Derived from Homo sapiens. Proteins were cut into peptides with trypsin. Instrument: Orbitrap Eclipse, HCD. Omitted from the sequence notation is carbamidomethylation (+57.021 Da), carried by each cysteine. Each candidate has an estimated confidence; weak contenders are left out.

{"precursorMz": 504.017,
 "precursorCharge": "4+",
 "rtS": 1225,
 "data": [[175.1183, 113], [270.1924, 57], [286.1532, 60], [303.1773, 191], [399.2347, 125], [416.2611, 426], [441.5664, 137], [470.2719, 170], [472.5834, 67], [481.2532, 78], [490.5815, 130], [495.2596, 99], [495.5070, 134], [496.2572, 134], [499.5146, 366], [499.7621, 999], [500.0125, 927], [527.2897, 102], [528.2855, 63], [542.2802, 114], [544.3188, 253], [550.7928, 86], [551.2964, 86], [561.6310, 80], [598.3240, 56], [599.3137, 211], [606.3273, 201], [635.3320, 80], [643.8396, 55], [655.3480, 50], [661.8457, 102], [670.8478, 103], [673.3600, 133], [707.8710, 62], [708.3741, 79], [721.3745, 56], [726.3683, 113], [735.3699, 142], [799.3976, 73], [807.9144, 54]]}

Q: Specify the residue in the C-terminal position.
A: It is arginine (R).

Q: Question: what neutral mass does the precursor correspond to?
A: Using (m/z − 1.00728) × 4, the mass is 2012.039 Da.

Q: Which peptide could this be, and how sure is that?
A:
#1 RLEAEQAREKEEQLQR | 0.99

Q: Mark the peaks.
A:
499.76	prec-17^4
500.01	prec-17^4 iso1
416.26	y3
499.51	prec-18^4
544.32	y4
599.31	b5
606.33	b10^2
303.18	y2
470.27	b4
735.37	b12^2
673.36	y5
490.58	b12^3
399.23	b3
542.28	b9^2
175.12	y1
726.37	b12-18^2
670.85	b11^2
661.85	b11-18^2
527.29	y4-17
635.33	y10-17^2
708.37	y11^2 iso1
799.40	b13^2
707.87	y11^2
286.15	y2-17
270.19	b2
643.84	y10^2
807.91	y13^2
655.35	y5-18